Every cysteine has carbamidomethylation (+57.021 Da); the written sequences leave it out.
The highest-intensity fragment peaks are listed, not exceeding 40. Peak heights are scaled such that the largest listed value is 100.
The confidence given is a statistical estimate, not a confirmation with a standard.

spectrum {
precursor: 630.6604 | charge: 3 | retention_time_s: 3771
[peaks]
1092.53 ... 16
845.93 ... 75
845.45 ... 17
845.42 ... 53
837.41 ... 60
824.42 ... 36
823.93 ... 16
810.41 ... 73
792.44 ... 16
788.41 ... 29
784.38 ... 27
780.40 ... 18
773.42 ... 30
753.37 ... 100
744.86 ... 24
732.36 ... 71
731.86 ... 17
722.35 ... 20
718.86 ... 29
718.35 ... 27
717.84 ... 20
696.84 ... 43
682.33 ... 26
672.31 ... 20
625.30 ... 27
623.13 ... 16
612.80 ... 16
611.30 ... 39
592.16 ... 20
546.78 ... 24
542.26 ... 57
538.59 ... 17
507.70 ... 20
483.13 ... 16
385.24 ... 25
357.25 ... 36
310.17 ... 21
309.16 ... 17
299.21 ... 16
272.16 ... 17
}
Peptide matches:
1. SLALAAAAEHK[Carbamyl]LETMYK	0.90
Chemical formula: C83H136N22O26S
Calculated mass: 1888.9717 Da
Backbone bonds with an ion: 10 of 16
Neutral mass: 1888.959 Da
Residues the ladder does not order: S1-L2, H10-K11, L12-E13, T14-M15, Y16-K17
Annotated peaks:
272.16,b3
310.17,y2
357.25,a4
385.24,b4
542.26,y4
546.78,y8++
611.30,y9++
682.33,y11++
717.84,y12++
718.35,y12++ isotope
718.86,y12++ 2nd isotope
744.86,y13-NH3++
753.37,y13++
784.38,y6
845.42,y15++
845.93,y15++ isotope
1092.53,y8

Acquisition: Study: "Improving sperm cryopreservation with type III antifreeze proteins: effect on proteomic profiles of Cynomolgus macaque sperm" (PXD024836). Experimental condition: organism: Macaca fascicularis; material: sperm. Proteolytic enzyme: trypsin. The peptides were measured on timsTOF Pro.